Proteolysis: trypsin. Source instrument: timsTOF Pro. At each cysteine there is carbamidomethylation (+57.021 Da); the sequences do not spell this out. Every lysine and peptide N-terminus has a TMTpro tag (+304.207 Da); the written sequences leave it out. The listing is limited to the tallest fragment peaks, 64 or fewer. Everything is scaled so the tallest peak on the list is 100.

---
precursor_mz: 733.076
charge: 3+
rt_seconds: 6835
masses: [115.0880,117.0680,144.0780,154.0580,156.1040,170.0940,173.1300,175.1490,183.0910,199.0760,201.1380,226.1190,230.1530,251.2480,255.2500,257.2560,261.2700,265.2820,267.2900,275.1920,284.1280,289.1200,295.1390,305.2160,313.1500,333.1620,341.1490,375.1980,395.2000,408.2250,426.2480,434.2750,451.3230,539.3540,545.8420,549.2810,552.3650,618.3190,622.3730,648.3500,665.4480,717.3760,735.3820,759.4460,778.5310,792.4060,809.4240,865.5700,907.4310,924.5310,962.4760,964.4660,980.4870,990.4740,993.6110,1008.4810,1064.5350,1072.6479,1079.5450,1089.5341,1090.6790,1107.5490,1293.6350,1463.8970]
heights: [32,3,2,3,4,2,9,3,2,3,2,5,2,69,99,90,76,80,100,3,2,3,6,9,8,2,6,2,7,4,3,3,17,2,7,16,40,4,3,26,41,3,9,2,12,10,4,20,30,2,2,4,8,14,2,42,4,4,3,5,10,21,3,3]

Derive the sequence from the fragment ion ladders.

The neutral mass is 2196.206 Da for the 3+ precursor at m/z 733.076.

y ladder from the C-terminus, baseline water + proton = 19.018:
y1 451.3230: +432.3052 = K(+304.21)
y2 552.3650: +101.0420 = T
y3 665.4480: +113.0830 = L/I
y4 778.5310: +113.0830 = L/I
y5 865.5700: +87.0390 = S
y6 993.6110: +128.0410 = Q
y7 1090.6790: +97.0680 = P
Last y -> MH+ (whole peptide): 1106.53 = a gap of unknown composition

b series from the N-terminal end, starting value H+ (1.007):
b2 549.2810: +548.2737 = a gap that may be D + E, after taking off the terminal +304.21 (this step gives no order)
b3 648.3500: +99.0690 = V
b4 735.3820: +87.0320 = S
b5 792.4060: +57.0240 = G
b6 907.4310: +115.0250 = D
b7 1008.4810: +101.0500 = T
b8 1107.5490: +99.0680 = V

The steps fix [548.2737]VSGDTVPQSLLTK, where a mass stands for residues that they leave open. Read L as L or I.

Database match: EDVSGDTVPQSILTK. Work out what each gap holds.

[+304.2071]-ED accounts for the 548.2737 gap (calc. 548.277).
The whole peptide comes to 2196.213 Da, against 2196.206 measured.

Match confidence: confident, 99%
Fragment assignments: 295.1390: internal PQS-H2O, 305.2160: cleaved tag, 313.1500: internal PQS, 451.3230: y1, 545.8420: y7²⁺, 549.2810: b2, 552.3650: y2, 648.3500: b3, 665.4480: y3, 717.3760: b4-H2O, 735.3820: b4, 778.5310: y4, 792.4060: b5, 865.5700: y5, 907.4310: b6, 980.4870: a7, 990.4740: b7-H2O, 993.6110: y6, 1008.4810: b7, 1079.5450: a8, 1089.5341: b8-H2O, 1090.6790: y7, 1107.5490: b8